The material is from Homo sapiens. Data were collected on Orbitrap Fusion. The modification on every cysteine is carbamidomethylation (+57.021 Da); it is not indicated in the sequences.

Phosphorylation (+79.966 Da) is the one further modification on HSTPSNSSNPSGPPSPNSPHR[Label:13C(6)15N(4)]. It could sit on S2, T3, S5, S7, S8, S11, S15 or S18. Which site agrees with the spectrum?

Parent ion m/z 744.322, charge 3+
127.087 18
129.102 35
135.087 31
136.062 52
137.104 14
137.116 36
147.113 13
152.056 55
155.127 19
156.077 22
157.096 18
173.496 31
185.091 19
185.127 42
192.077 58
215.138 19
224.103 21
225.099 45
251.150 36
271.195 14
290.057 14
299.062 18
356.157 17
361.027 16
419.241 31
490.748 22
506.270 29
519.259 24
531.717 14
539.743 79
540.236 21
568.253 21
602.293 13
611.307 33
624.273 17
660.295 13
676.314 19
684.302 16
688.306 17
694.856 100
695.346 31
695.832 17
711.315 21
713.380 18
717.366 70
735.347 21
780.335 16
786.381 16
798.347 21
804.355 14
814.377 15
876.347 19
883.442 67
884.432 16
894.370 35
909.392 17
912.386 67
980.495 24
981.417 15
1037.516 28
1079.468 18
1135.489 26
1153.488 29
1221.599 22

The fragment evidence, y4 at 506.270 and y6 at 717.366, agrees with S15 but not with S18. A modification at S15 accounts for y8 at 981.417 and b12 at 1153.488, whereas one at S11 does not. Localization to S15 is in line with b8 at 798.347, b9 at 912.386 and b12 at 1153.488; localization to S8 is not. HSTPSNSSNPSGPPS[Phospho]PNSPHR[Label:13C(6)15N(4)], modified at S15.

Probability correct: 98%
Fragment matches:
y1 185.127
y3 419.241
y4 506.270
y6 717.366
y8 981.417
y9^2 539.743
y10 1135.489
y10^2 568.253
y12^2 660.295
y15^2 804.355
b2 225.099
b6 624.273
b7 711.315
b7^2 356.157
b8 798.347
b9 912.386
b12 1153.488
y5-H2O 602.293
y7-H3PO4 786.381
y8-H3PO4 883.442
y9-H3PO4 980.495
y9-H3PO4^2 490.748
y10-H3PO4 1037.516
y10-H3PO4^2 519.259
y12-H3PO4 1221.599
y12-H3PO4^2 611.307
b8-H2O 780.335
b9-H2O 894.370
b11-NH3 1079.468
b11-NH3^2 540.236
b17-H3PO4^2 814.377
internal PS-CO 157.096
internal PS 185.091
y8-H3PO4 13C 884.432